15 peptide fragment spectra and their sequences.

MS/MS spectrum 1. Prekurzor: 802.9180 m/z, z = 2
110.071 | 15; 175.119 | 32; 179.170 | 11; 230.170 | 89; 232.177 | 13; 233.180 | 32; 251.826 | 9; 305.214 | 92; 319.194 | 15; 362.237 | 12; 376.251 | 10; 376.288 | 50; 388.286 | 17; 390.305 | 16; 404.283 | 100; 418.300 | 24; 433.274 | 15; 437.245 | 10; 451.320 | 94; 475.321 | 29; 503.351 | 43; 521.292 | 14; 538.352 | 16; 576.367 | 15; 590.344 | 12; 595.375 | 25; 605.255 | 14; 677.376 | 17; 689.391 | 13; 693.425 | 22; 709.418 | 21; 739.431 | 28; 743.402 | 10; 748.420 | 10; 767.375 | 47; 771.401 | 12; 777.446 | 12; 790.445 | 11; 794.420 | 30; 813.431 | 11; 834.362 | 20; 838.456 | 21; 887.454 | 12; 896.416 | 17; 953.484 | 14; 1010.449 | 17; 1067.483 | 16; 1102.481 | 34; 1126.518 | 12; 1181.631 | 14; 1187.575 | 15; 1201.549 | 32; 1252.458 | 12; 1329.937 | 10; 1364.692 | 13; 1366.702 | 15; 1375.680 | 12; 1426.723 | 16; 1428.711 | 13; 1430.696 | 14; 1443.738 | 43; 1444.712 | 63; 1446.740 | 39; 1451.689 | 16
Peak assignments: 305.214 [cleaved tag], 376.288 [a1], 404.283 [b1], 451.320 [y1], 503.351 [b2], 538.352 [y2], 595.375 [y3], 709.418 [y4], 767.375 [b4], 838.456 [y5], 896.416 [b5], 953.484 [y6], 1067.483 [b7], 1102.481 [y7], 1201.549 [y8]
Best hit: [+304.2071]-VVC[+45.9877]DENGSK[+304.2071] (confidence 90%)
Measured neutral mass: 1603.821 Da

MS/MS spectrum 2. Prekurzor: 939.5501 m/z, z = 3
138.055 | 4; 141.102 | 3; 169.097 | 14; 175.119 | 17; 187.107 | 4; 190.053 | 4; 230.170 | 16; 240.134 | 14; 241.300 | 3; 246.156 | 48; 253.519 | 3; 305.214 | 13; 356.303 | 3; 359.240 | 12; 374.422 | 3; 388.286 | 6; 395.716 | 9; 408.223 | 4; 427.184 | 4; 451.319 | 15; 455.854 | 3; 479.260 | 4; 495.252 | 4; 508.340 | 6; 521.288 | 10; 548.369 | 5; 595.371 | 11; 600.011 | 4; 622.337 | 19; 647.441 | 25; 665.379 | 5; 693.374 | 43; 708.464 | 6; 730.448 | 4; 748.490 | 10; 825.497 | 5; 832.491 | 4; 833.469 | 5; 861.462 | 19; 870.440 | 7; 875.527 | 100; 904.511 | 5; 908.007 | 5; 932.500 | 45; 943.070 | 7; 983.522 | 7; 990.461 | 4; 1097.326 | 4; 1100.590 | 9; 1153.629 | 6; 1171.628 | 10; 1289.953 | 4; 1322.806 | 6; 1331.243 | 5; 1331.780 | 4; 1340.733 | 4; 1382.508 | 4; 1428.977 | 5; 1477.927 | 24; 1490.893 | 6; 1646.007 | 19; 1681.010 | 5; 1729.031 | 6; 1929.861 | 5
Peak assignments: 240.134 [int. APA], 305.214 [cleaved tag], 408.223 [int. PAAPA], 451.319 [y1], 479.260 [int. PAAPAA], 521.288 [b2], 622.337 [b3], 647.441 [y3], 665.379 [a4], 693.374 [b4], 748.490 [y4], 833.469 [a6], 861.462 [b6], 904.511 [a7], 932.500 [b7], 943.070 [y13²⁺], 1100.590 [b9], 1171.628 [b10], 1477.927 [y8], 1646.007 [y10]
Best hit: (tmtpro)-SETAPAAPAAPAPAEK(tmtpro)TPVK(tmtpro) (confidence 99%)
Species: Mus musculus
Measured neutral mass: 2815.628 Da

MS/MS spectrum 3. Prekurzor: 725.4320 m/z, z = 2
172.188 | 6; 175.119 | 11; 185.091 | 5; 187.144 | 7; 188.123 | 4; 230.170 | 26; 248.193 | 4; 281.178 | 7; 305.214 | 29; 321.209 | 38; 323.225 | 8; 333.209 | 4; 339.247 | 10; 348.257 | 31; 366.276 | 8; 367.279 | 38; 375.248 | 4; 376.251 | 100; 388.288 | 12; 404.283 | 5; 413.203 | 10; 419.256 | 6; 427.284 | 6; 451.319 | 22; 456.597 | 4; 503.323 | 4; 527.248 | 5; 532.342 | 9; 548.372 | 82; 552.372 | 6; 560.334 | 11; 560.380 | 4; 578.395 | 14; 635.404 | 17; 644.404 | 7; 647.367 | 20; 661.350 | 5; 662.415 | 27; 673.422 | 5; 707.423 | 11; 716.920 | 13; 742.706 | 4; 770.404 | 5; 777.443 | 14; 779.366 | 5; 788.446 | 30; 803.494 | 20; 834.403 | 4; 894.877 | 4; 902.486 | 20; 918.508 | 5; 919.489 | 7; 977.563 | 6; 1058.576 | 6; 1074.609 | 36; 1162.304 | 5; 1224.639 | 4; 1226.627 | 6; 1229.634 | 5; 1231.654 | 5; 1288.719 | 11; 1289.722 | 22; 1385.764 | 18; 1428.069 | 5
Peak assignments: 185.091 [int. PS], 305.214 [cleaved tag], 348.257 [a1], 376.251 [b1], 413.203 [int. PSID], 451.319 [y1], 527.248 [int. PSIDN], 532.342 [a3], 548.372 [y2], 560.334 [b3], 644.404 [y3-H2O], 662.415 [y3], 673.422 [b4], 716.920 [prec-NH3²⁺], 777.443 [y4], 788.446 [b5], 902.486 [b6], 977.563 [y6], 1074.609 [y7]
Best hit: (tmtpro)-APSIDNPK(tmtpro) (confidence 99%)
Species: Mus musculus
Measured neutral mass: 1448.849 Da

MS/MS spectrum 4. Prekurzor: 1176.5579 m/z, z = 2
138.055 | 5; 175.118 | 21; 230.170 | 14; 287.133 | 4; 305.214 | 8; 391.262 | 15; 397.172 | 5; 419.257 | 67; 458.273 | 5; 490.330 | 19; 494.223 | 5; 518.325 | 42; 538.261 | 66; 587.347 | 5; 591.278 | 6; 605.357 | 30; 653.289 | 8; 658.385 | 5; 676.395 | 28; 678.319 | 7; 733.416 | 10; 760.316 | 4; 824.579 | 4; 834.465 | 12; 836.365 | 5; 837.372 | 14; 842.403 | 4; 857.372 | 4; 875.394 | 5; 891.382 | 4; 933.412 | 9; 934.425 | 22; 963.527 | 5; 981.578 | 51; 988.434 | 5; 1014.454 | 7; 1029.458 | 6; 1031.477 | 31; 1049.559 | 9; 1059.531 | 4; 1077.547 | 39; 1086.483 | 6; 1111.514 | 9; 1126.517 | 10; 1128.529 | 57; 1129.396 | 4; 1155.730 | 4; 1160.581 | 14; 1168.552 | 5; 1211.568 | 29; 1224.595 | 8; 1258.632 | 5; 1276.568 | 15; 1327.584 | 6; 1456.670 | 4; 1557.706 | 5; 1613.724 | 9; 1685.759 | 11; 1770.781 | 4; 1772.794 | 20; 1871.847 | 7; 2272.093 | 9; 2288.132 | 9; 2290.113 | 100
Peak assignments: 175.118 [y1], 287.133 [y2-NH3], 305.214 [cleaved tag], 391.262 [a1], 397.172 [int. PPSD], 419.257 [b1], 490.330 [a2], 494.223 [int. PPPSD], 518.325 [b2], 538.261 [y4], 587.347 [b3-H2O], 591.278 [int. PPPPSD], 605.357 [b3], 653.289 [y5], 658.385 [b4-H2O], 676.395 [b4], 733.416 [b5], 834.465 [b6], 837.372 [y7], 934.425 [y8], 1014.454 [y9-NH3], 1031.477 [y9], 1049.559 [a8], 1059.531 [b8-H2O], 1077.547 [b8], 1111.514 [y10-NH3], 1128.529 [y10], 1160.581 [b9-CH4SO], 1211.568 [y11-CH4SO], 1770.781 [y17-CH4SO]
Best hit: (tmtpro)-NVSAGTQDM(ox)PPPPSDYAER (confidence 99%)
Species: Mus musculus
Measured neutral mass: 2351.101 Da

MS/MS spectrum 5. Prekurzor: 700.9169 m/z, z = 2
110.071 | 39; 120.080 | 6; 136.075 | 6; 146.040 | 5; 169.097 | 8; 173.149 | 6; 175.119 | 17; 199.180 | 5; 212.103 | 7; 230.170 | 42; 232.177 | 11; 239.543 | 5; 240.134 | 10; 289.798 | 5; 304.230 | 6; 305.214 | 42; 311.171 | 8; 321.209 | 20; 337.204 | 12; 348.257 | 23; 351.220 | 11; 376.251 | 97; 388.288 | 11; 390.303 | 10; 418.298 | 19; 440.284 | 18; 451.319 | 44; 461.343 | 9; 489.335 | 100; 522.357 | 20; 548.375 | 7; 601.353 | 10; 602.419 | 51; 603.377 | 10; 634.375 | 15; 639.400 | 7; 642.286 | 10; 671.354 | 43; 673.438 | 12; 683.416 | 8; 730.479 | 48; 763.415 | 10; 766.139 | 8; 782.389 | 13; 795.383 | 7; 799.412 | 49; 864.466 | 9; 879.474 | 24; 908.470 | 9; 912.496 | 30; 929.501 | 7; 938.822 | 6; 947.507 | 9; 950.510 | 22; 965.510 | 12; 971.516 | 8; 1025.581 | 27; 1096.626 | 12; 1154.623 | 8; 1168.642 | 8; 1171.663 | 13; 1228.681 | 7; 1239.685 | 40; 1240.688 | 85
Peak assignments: 305.214 [cleaved tag], 348.257 [a1], 376.251 [b1], 451.319 [y1], 461.343 [a2], 489.335 [b2], 522.357 [y2], 602.419 [b3], 671.354 [y3], 730.479 [b4], 782.389 [y4-NH3], 799.412 [y4], 879.474 [b5], 912.496 [y5], 950.510 [b6], 1025.581 [y6]
Best hit: [+304.2071]-ALIQC[+45.9877]AK[+304.2071] (confidence 90%)
Species: Mus musculus
Measured neutral mass: 1399.819 Da

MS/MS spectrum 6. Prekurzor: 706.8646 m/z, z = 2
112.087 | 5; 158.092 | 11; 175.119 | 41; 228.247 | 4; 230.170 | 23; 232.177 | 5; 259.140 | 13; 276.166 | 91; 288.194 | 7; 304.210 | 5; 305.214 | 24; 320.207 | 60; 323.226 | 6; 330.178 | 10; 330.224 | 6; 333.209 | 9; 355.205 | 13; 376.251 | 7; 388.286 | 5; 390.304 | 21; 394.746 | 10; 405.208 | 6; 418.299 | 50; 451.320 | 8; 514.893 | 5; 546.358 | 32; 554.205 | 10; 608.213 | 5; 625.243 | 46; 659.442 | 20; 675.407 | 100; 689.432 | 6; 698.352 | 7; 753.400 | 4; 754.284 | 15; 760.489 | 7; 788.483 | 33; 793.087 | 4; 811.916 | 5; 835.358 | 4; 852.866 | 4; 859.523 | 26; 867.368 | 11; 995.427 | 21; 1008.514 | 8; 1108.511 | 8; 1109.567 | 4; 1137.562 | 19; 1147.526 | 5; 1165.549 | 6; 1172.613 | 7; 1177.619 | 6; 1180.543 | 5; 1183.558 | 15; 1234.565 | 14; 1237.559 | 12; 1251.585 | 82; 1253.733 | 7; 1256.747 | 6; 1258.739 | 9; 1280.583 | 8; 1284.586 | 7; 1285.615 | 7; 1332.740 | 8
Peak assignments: 112.087 [immonium R-NH3], 158.092 [y1-NH3], 175.119 [y1], 259.140 [y2-NH3], 276.166 [y2], 305.214 [cleaved tag], 390.304 [a1], 405.208 [y3], 418.299 [b1], 546.358 [b2], 554.205 [y4], 608.213 [y5-NH3], 625.243 [y5], 659.442 [b3], 698.352 [prec-NH3²⁺], 754.284 [y6], 760.489 [a4], 788.483 [b4], 859.523 [b5], 867.368 [y7], 995.427 [y8], 1008.514 [b6], 1109.567 [a7], 1137.562 [b7]
Best hit: [+304.2071]-LQLEAC[+45.9877]ETR (confidence 90%)
Species: Mus musculus
Measured neutral mass: 1411.715 Da

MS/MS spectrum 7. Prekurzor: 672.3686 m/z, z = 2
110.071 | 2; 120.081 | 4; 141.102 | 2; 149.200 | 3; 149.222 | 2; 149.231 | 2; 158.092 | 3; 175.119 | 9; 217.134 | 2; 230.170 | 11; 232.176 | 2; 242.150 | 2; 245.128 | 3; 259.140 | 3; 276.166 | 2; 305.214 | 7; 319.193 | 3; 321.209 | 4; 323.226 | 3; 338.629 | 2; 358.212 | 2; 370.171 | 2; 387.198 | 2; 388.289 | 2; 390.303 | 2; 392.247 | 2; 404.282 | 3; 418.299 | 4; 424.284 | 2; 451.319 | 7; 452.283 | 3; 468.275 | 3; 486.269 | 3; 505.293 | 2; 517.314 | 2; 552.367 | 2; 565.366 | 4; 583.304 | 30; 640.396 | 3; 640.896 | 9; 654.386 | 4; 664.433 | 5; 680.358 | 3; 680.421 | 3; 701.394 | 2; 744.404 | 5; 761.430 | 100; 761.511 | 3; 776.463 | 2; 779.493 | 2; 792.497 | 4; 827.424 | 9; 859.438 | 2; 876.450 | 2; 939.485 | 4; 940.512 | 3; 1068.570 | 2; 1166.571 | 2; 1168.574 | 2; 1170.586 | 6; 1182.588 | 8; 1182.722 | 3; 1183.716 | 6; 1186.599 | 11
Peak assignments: 120.081 [immonium F], 158.092 [y1-NH3], 175.119 [y1], 217.134 [int. PF-CO], 242.150 [int. LQ], 245.128 [int. PF], 259.140 [y2-NH3], 276.166 [y2], 305.214 [cleaved tag], 358.212 [int. PFL], 387.198 [y3-NH3], 468.275 [b1], 486.269 [int. PFLQ], 517.314 [y4], 583.304 [b2], 680.358 [b3], 744.404 [y6-NH3], 761.430 [y6], 827.424 [b4], 859.438 [y7-NH3], 876.450 [y7], 940.512 [b5], 1068.570 [b6]
Best hit: (tmtpro)-YDPFLQTR (confidence 99%)
Species: Mus musculus
Measured neutral mass: 1342.723 Da

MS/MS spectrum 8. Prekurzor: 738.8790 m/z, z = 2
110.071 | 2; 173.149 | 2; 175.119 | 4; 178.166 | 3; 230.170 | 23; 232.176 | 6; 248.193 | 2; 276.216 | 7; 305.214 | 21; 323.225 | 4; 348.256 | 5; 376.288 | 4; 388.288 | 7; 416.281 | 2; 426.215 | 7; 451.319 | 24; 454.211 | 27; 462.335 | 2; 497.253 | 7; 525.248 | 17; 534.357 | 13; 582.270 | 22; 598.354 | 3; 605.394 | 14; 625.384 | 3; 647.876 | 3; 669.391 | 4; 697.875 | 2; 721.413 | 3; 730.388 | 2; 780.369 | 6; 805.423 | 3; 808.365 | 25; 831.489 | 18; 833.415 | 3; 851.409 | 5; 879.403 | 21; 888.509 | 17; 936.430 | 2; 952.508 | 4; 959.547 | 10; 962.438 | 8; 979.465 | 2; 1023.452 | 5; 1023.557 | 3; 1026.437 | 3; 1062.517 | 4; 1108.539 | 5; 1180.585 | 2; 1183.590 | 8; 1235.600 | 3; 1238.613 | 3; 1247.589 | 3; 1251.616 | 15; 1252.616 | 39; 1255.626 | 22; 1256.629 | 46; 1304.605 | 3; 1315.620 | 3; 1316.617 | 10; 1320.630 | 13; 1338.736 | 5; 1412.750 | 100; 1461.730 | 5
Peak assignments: 305.214 [cleaved tag], 426.215 [a1], 451.319 [y1], 454.211 [b1], 497.253 [a2], 525.248 [b2], 534.357 [y2-CH4SO], 582.270 [b3], 598.354 [y2], 605.394 [y3-CH4SO], 669.391 [y3], 780.369 [a5], 808.365 [b5], 831.489 [y5-CH4SO], 851.409 [a6], 879.403 [b6], 888.509 [y6-CH4SO], 952.508 [y6], 959.547 [y7-CH4SO], 962.438 [b7-CH4SO], 1026.437 [b7]
Best hit: [+304.2071]-C[+45.9877]AGPEAM[+15.9949]K[+304.2071] (confidence 90%)
Species: Mus musculus
Measured neutral mass: 1475.743 Da

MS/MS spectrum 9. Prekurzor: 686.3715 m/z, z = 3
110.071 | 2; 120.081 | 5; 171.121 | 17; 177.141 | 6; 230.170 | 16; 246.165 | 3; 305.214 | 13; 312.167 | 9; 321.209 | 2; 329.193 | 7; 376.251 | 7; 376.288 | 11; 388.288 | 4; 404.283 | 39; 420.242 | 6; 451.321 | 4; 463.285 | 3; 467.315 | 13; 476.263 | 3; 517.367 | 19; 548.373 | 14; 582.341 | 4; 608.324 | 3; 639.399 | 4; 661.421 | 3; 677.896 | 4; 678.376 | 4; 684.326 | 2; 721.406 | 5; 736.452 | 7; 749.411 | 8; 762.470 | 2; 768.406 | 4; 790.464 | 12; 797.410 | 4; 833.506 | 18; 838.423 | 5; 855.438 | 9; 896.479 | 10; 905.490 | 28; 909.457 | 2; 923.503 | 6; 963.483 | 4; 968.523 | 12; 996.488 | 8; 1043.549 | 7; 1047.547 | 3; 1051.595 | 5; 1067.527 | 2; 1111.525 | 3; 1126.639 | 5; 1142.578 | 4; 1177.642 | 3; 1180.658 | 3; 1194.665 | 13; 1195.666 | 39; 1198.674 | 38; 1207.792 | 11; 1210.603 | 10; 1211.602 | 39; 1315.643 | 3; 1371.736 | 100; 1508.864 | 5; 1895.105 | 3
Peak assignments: 305.214 [cleaved tag], 451.321 [y1], 608.324 [b3], 639.399 [y3], 721.406 [b4], 736.452 [y4], 833.506 [y5], 1111.525 [b7]
Best hit: (tmtpro)-ESSLQDM(ox)LPPSTK(tmtpro) (confidence 90%)
Measured neutral mass: 2056.093 Da

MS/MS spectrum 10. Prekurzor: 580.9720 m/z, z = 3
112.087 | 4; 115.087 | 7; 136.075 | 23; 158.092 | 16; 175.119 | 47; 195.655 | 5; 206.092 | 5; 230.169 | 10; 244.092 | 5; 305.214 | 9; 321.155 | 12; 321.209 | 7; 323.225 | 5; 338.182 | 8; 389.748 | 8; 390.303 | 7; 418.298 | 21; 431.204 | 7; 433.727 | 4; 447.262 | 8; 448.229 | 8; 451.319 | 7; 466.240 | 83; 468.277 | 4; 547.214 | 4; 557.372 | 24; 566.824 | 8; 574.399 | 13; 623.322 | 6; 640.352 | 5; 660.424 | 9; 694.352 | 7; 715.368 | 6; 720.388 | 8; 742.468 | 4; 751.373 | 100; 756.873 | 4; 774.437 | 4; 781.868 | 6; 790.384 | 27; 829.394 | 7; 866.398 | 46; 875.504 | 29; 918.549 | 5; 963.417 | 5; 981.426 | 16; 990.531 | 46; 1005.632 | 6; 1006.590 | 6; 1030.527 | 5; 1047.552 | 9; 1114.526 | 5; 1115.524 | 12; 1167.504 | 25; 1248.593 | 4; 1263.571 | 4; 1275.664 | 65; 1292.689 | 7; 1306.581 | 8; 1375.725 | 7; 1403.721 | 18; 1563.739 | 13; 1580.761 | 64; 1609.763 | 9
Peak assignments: 112.087 [immonium R-NH3], 136.075 [immonium Y], 158.092 [y1-NH3], 175.119 [y1], 244.092 [int. DQ], 305.214 [cleaved tag], 321.155 [y2-NH3], 338.182 [y2], 390.303 [a1], 418.298 [b1], 448.229 [y3-H2O], 466.240 [y3], 557.372 [b2-NH3], 574.399 [b2], 694.352 [y5], 742.468 [b3-H2O], 751.373 [y6], 866.398 [y7], 875.504 [b4], 963.417 [y8-H2O], 981.426 [y8], 990.531 [b5], 1030.527 [b6-NH3], 1047.552 [b6], 1167.504 [y9], 1275.664 [b8], 1306.581 [y10-NH3], 1375.725 [a9], 1403.721 [b9]
Best hit: (tmtpro)-IRWDDGLDQYR (confidence 99%)
Measured neutral mass: 1739.894 Da

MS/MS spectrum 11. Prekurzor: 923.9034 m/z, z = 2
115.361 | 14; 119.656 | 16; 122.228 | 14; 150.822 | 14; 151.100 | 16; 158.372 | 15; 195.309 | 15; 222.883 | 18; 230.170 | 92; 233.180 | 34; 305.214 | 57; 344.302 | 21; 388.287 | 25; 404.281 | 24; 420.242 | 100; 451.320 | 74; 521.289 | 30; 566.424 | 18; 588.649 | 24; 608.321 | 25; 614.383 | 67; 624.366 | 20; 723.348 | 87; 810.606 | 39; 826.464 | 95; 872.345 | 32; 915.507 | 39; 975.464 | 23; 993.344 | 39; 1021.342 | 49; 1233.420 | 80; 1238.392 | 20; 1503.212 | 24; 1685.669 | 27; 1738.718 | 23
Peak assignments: 305.214 [cleaved tag], 420.242 [b1], 451.320 [y1], 521.289 [b2], 608.321 [b3], 614.383 [y2], 723.348 [b4], 826.464 [y4], 872.345 [b5], 975.464 [y5], 993.344 [a6], 1021.342 [b6], 1233.420 [b8]
Best hit: [+304.2071]-DTSDC[+45.9877]C[+45.9877]PDYK[+304.2071] (confidence 90%)
Species: Mus musculus
Measured neutral mass: 1845.792 Da

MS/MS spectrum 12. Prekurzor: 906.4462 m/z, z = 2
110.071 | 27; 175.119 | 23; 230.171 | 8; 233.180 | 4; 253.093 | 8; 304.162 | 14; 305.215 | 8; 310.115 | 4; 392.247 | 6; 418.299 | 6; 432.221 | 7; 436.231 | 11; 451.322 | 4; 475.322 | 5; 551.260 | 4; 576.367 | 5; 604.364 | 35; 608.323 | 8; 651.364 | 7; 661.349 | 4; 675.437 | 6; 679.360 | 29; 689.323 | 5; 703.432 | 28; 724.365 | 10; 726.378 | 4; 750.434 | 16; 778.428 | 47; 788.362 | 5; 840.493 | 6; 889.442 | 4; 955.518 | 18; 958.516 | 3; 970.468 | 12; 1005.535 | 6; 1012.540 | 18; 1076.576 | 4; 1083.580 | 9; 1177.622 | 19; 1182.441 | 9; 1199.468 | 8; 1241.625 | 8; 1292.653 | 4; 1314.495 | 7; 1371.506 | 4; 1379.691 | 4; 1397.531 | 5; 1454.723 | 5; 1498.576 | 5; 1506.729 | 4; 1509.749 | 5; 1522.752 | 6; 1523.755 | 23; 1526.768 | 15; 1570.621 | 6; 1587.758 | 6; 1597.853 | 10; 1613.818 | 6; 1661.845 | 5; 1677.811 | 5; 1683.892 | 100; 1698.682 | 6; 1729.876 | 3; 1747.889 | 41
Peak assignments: 175.119 [y1], 304.162 [y2], 305.215 [cleaved tag], 392.247 [b1], 608.323 [b3], 651.364 [a4], 661.349 [b4-H2O], 679.360 [b4], 726.378 [y6-CH4SO], 750.434 [a5], 778.428 [b5], 958.516 [b7-CH4SO], 970.468 [y8-CH4SO], 1241.625 [y11-CH4SO], 1379.691 [b10]
Best hit: (tmtpro)-SDTAVPM(ox)PLM(ox)EER (confidence 99%)
Species: Mus musculus
Measured neutral mass: 1810.878 Da

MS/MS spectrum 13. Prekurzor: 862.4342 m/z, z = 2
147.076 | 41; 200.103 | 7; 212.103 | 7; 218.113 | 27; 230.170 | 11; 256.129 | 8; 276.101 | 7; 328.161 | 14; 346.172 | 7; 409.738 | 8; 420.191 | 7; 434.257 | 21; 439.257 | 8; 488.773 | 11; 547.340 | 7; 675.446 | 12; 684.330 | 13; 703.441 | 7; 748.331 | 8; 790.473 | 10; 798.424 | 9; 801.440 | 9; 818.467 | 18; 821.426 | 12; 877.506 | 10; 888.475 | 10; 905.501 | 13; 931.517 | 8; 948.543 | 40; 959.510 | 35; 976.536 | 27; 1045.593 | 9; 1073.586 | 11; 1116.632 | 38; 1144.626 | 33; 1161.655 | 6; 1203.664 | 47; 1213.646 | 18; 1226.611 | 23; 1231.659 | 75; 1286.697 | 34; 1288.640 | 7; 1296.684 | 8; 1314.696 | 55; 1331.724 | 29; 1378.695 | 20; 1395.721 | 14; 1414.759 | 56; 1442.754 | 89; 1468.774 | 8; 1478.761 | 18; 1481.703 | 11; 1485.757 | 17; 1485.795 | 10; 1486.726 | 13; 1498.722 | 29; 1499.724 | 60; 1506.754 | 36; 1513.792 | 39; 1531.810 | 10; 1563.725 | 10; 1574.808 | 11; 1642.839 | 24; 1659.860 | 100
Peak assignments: 147.076 [y1], 200.103 [y2-H2O], 218.113 [y2], 256.129 [int. SAP], 328.161 [y3-H2O], 346.172 [y3], 434.257 [b1], 488.773 [b6²⁺], 547.340 [b2], 675.446 [a3], 684.330 [y7-CH4SO], 703.441 [b3], 748.331 [y7], 790.473 [a4], 801.440 [b4-NH3], 818.467 [b4], 877.506 [a5], 888.475 [b5-NH3], 905.501 [b5], 948.543 [a6], 959.510 [b6-NH3], 976.536 [b6], 1045.593 [a7], 1073.586 [b7], 1116.632 [a8], 1144.626 [b8], 1203.664 [a9], 1213.646 [b9-H2O], 1226.611 [y12-CH4SO], 1231.659 [b9], 1314.696 [b10-CH4SO], 1378.695 [b10], 1442.754 [b11-CH4SO], 1478.761 [a11], 1506.754 [b11], 1513.792 [b12-CH4SO]
Best hit: (tmtpro)-ELRDSAPASM(ox)QAQ (confidence 99%)
Species: Mus musculus
Measured neutral mass: 1722.854 Da

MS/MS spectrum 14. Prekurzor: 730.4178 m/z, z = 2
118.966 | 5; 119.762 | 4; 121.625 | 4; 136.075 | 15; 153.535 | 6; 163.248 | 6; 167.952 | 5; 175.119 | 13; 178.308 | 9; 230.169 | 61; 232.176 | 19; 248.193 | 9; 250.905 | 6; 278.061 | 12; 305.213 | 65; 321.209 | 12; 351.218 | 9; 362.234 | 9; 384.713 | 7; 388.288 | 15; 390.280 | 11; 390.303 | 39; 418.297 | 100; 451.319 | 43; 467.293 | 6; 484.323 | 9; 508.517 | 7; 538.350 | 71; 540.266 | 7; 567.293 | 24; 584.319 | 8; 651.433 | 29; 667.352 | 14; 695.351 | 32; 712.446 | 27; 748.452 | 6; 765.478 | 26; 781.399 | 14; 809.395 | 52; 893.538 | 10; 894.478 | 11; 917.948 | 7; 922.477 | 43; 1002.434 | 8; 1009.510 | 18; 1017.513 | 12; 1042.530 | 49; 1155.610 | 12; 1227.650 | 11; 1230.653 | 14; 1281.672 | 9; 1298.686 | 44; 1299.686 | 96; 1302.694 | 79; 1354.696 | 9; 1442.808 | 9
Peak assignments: 278.061 [int. C[+45.9877]Q], 305.213 [cleaved tag], 390.303 [a1], 418.297 [b1], 451.319 [y1], 538.350 [y2], 567.293 [b2], 651.433 [y3], 667.352 [a3], 695.351 [b3], 748.452 [y4-NH3], 765.478 [y4], 781.399 [a4], 809.395 [b4], 893.538 [y5], 894.478 [a5], 922.477 [b5], 1009.510 [b6], 1042.530 [y6]
Best hit: [+304.2071]-IC[+45.9877]QNLSK[+304.2071] (confidence 90%)
Species: Mus musculus
Measured neutral mass: 1458.821 Da

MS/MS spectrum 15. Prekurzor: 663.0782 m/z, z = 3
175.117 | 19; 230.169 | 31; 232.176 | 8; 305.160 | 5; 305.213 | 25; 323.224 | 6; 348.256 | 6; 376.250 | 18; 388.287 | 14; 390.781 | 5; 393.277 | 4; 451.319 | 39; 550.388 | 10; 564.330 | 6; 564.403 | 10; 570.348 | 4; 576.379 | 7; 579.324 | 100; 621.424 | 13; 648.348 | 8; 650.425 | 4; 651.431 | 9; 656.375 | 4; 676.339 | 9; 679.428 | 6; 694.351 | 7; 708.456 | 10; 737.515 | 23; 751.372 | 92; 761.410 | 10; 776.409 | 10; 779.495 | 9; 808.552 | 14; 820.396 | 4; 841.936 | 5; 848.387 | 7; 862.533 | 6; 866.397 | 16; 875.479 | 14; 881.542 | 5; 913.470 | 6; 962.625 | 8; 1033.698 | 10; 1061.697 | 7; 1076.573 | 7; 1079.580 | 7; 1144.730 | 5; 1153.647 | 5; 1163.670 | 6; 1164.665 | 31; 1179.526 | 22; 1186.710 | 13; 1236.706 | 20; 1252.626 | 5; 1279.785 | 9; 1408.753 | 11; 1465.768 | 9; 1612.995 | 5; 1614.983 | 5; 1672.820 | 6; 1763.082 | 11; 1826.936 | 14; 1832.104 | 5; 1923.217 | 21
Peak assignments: 305.213 [cleaved tag], 451.319 [y1], 550.388 [y2], 651.431 [y3], 708.456 [y4], 737.515 [b1], 779.495 [y5], 862.533 [y6-CH4SO], 962.625 [b3], 1033.698 [a4], 1061.697 [b4], 1144.730 [b5-CH4SO], 1153.647 [y8], 1186.710 [y9-CH4SO]
Best hit: (tmtpro)-K(tmtpro)PQVM(ox)AGTVK(tmtpro) (confidence 90%)
Species: Mus musculus
Measured neutral mass: 1986.213 Da

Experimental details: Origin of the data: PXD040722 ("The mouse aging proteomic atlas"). Sample source (organism): Mus musculus. The digesting enzyme was trypsin. MS used: Orbitrap Fusion Lumos.